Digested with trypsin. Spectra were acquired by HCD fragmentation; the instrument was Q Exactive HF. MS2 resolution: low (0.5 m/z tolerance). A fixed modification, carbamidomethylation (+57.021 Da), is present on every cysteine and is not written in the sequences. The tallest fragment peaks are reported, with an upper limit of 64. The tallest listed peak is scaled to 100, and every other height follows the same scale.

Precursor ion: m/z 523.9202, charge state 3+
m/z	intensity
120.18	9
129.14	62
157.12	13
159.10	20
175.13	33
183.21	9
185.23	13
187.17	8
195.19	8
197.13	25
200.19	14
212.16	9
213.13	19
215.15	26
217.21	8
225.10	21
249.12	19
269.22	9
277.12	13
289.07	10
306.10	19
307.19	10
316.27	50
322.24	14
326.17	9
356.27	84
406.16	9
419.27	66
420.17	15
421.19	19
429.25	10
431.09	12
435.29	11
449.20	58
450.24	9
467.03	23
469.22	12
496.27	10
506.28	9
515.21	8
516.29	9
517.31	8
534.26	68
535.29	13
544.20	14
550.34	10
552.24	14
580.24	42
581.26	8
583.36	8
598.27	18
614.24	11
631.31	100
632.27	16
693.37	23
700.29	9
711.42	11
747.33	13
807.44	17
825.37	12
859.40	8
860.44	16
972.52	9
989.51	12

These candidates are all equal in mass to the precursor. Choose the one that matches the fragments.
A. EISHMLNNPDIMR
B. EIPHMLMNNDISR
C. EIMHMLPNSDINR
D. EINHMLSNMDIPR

It is A, EISHMLNNPDIMR. A count of matched b and y ions gives 14 for A, 2 for B, 3 for C and 5 for D.

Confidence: near certain
Fragment ions: y1-H2O 157.12; y1 175.13; a2 215.15; b2-H2O 225.10; y2 306.10; y5++ 316.27; b6++ 356.27; y3 419.27; y3 isotope 420.17; b4-H2O 449.20; b4-H2O isotope 450.24; y4-H2O 516.29; y4 534.26; y4 isotope 535.29; y9++ 552.24; b5-H2O 580.24; b5-H2O isotope 581.26; b5 598.27; y5-NH3 614.24; y5 631.31; y5 isotope 632.27; b6-H2O 693.37; b6 711.42; b7 825.37; y7 859.40; y8 972.52